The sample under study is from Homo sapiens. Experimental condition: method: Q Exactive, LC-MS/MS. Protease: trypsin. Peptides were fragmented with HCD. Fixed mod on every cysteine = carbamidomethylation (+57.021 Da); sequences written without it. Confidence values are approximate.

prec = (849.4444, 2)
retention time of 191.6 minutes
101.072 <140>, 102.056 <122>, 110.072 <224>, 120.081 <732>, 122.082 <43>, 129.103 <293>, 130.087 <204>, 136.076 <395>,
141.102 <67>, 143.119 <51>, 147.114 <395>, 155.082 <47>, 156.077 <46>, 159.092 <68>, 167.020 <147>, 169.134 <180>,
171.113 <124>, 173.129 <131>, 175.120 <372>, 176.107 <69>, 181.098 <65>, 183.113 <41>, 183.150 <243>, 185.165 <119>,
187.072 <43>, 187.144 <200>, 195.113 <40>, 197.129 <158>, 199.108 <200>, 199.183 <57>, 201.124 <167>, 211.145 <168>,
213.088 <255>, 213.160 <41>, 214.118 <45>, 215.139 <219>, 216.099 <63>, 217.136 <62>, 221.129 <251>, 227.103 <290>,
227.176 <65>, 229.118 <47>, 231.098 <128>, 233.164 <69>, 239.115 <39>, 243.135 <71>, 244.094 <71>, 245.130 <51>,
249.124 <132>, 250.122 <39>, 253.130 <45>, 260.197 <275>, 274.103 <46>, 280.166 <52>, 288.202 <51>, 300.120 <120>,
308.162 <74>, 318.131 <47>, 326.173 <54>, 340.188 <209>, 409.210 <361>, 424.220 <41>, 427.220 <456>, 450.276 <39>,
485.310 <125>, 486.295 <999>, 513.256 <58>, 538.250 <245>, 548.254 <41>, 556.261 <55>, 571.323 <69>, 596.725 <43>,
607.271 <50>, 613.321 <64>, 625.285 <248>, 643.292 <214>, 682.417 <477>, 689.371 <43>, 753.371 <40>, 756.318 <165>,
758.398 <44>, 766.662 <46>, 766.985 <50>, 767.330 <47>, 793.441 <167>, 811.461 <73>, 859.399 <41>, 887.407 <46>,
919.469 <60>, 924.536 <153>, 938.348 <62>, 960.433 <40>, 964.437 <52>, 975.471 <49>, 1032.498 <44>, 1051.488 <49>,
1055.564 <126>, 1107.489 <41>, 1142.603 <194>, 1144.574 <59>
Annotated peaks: 147.11 [y1], 260.20 [y2], 486.30 [y4], 682.42 [y6], 811.46 [y7], 924.54 [y8], 1055.56 [y9], 1142.60 [y10], 213.09 [b2], 326.17 [b3], 427.22 [b4], 556.26 [b5], 643.29 [b6], 887.41 [b8], 129.10 [y1-H2O], 130.09 [y1-NH3], 793.44 [y7-H2O], 308.16 [b3-H2O], 409.21 [b4-H2O], 538.25 [b5-H2O], 625.29 [b6-H2O], 756.32 [b7-H2O], 300.12 [int. TES-H2O], 318.13 [int. TES], 340.19 [int. LEP], 101.07 [imm(Q)], 102.06 [imm(E)]
Suggested sequence: [Gln->pyro-Glu]-QTLTESMLEPVPELK
Match probability: 0.99
Theoretical neutral mass: 1696.8593 Da
Backbone bonds with an ion: 11 of 14
Taxon: Homo sapiens
Precursor neutral mass: 1696.874 Da
Residues whose order the peaks leave open: Q1-T2, P10-V11, P12-E13